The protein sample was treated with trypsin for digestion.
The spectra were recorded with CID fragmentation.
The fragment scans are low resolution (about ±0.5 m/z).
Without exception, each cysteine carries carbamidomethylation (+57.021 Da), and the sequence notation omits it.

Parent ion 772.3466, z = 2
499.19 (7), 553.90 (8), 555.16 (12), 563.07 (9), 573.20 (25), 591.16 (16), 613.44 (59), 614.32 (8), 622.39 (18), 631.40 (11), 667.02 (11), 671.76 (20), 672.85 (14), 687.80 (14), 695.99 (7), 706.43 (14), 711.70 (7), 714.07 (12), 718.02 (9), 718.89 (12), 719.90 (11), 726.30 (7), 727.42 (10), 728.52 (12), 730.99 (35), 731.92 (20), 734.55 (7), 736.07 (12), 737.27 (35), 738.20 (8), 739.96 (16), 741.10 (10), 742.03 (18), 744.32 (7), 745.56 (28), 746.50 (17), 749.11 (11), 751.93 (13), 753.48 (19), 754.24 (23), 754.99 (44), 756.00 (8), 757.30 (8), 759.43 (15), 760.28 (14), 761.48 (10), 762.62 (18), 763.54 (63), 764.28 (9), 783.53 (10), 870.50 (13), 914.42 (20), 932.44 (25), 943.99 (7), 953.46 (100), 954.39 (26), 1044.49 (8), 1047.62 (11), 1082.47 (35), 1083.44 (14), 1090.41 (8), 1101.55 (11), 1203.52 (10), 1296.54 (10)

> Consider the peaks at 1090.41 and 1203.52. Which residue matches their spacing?
The spacing comes out at 113.11. That corresponds to leucine or isoleucine (L/I), residue mass 113.08.

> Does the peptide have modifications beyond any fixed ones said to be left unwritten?
Modifications to report: none.

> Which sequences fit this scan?
SCTIEPECIIGQH, 0.99

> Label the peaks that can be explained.
727.42 (y6+) | 953.46 (y8+) | 1082.47 (y9+) | 1296.54 (y11+) | 591.16 (b5+) | 1090.41 (b9+) | 1203.52 (b10+) | 573.20 (b5-H2O+) | 763.54 (precursor-H2O++) | 954.39 (y8+ iso1) | 1083.44 (y9+ iso1)

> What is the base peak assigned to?
That peak, m/z 953.46, is y8+: the last 8 residues (PECIIGQH), charge 1+.

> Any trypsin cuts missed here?
None were missed.